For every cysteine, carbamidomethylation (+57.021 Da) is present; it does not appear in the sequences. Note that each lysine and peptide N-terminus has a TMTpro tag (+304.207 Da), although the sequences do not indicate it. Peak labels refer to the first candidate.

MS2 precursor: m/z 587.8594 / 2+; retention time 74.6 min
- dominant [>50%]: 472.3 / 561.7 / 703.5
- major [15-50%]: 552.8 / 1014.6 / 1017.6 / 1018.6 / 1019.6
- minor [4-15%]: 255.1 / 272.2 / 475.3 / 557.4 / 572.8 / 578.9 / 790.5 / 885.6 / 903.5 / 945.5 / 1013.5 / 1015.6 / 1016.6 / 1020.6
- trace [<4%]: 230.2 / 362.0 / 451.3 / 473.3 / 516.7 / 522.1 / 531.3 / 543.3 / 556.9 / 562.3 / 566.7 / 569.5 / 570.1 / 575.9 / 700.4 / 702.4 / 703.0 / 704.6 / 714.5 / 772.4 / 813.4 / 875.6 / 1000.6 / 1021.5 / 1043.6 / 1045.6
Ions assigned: 472.3 = y4; 703.5 = b4; 903.5 = b6; 578.9 = precursor-H2O 2+; 255.1 = y2-NH3; 790.5 = b5; 885.6 = b6-H2O; 272.2 = y2; 475.3 = b2; 473.3 = y4 iso1; 1000.6 = b7; 704.6 = b4 iso1; 700.4 = y6
Best match: GLLDSIPR
Confidence in the match: confident
Theoretical neutral mass: 1173.7042 Da; Mass error: +0.0 ppm; Bonds covered: 5 of 7; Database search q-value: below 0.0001; Order not shown by the fragments: G1-L2, L3-D4

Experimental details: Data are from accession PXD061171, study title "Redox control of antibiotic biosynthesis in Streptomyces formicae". Taxonomy: Streptomyces formicae. Sample conditions: material: whole-cell biomass; medium: SFM agar; time: 5 days growth. Cleavage enzyme: trypsin. For these measurements the instrument was Orbitrap Eclipse and fragmentation was done by CID. The fragment scans are low resolution (about ±0.5 m/z).